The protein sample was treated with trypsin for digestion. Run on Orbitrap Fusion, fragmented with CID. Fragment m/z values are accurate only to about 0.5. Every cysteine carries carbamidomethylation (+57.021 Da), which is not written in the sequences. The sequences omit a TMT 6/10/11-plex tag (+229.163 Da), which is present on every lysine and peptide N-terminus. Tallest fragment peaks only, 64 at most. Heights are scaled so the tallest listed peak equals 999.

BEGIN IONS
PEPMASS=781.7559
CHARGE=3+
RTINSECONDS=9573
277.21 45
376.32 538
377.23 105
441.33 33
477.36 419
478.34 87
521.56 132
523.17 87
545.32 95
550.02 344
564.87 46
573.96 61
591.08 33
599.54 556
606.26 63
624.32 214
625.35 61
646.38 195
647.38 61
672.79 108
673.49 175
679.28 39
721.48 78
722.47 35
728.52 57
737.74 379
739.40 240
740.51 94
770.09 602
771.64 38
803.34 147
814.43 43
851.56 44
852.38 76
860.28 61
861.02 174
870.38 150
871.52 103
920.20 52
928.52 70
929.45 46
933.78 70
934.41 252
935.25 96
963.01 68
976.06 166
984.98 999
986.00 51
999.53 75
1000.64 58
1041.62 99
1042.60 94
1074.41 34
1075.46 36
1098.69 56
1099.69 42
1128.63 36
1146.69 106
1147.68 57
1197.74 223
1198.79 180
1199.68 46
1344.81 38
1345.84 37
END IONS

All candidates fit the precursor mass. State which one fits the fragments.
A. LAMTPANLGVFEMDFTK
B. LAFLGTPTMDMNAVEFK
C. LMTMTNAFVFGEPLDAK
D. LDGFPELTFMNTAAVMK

A, sequence LAMTPANLGVFEMDFTK.

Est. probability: 99%
Ion assignments: 376.32 -> y(1) +K, 477.36 -> y(2) +T, 624.32 -> y(3) +F, 739.40 -> y(4) +D, 870.38 -> y(5) +M, 999.53 -> y(6) +E, 1146.69 -> y(7) +F, 573.96 -> y(7)(2+), 545.32 -> b(3) +LAM, 646.38 -> b(4) +T, 814.43 -> b(6) +PA, 928.52 -> b(7) +N, 1041.62 -> b(8) +L, 521.56 -> b(8)(2+), 1098.69 -> b(9) +G, 550.02 -> b(9)(2+), 1197.74 -> b(10) +V, 599.54 -> b(10)(2+), 1344.81 -> b(11) +F, 672.79 -> b(11)(2+), 737.74 -> b(12)(2+) +E, 803.34 -> b(13)(2+) +M, 934.41 -> b(15)(2+) +DF, 984.98 -> b(16)(2+) +T, 721.48 -> y(4)-18, 852.38 -> y(5)-18, 1128.63 -> y(7)-18, 728.52 -> b(12)-18(2+), 851.56 -> b(14)-18(2+), 377.23 -> y(1) 13C, 478.34 -> y(2) 13C, 625.35 -> y(3) 13C, 647.38 -> b(4) 13C, 740.51 -> y(4) 13C, 871.52 -> y(5) 13C, 929.45 -> b(7) 13C, 1000.64 -> y(6) 13C, 1099.69 -> b(9) 13C, 1147.68 -> y(7) 13C, 1198.79 -> b(10) 13C, 1345.84 -> b(11) 13C